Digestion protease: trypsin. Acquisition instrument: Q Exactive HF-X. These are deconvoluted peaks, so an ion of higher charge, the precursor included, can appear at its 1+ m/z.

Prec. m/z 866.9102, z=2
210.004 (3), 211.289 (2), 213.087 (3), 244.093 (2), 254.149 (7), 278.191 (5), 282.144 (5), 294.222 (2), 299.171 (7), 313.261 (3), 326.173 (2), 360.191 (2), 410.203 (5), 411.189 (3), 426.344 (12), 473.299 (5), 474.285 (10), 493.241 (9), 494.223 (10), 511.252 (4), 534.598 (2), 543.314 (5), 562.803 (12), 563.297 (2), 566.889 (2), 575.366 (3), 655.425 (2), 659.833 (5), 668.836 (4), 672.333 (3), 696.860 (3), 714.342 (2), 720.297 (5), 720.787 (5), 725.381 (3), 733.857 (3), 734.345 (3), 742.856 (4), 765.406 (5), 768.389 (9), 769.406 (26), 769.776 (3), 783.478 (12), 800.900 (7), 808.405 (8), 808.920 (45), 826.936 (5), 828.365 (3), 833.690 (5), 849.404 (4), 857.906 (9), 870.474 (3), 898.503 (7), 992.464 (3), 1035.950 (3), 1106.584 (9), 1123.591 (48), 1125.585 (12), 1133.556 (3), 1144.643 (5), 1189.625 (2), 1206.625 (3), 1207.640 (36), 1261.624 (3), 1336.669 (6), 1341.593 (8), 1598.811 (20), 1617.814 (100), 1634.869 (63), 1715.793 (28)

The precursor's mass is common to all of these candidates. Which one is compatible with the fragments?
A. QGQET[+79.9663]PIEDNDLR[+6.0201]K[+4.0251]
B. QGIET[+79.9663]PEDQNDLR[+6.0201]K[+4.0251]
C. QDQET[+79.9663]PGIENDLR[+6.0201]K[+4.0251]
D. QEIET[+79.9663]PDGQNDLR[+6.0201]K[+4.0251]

Option B. How many b and y ions match? 3 for A, 7 for B, 4 for C and 4 for D.

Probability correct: 0.99
Ions assigned: [(313.261, "y2"), (426.344, "y3"), (655.425, "y5"), (783.478, "y6"), (898.503, "y7"), (562.803, "y9(2+)"), (299.171, "b3"), (1106.584, "y9-18"), (1207.640, "y10-98"), (1336.669, "y11-98"), (668.836, "y11-98(2+)"), (725.381, "y12-98(2+)"), (282.144, "b3-17"), (410.203, "b4-18"), (411.189, "b4-17"), (511.252, "b5-98"), (742.856, "b13-98(2+)"), (857.906, "p-18(2+)")]